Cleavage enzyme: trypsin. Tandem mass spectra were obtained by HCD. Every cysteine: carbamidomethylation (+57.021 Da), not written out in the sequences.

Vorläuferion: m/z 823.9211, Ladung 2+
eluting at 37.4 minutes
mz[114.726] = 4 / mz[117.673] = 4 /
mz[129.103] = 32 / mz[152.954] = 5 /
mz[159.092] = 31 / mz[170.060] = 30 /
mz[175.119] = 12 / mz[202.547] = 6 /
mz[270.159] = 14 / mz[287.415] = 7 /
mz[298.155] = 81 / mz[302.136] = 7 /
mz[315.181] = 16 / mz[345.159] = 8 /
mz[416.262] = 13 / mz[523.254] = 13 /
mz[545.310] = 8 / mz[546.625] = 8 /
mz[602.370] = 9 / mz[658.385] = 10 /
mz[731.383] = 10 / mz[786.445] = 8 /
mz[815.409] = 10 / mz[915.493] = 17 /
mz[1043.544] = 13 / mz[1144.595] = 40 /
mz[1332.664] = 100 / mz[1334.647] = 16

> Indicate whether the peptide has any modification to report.
Negative.

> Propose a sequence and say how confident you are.
1. WKGMTQEQLEQIR: firm

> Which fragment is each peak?
1332.66 y11; 298.16 b2-NH3; 1144.60 y9; 159.09 imm(W); 915.49 y7; 315.18 b2; 416.26 y3; 1043.54 y8; 175.12 y1; 815.41 precursor-NH3^2; 658.39 y5; 545.31 y4; 786.45 y6

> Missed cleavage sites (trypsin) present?
1 (after K2).

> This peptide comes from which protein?
RIB43A-like with coiled-coils protein 2 (RIBC2, Q9H4K1), residues 278 to 290.

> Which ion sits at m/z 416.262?
The signal at m/z 416.262 corresponds to y3, namely the last 3 residues (QIR), charge 1+.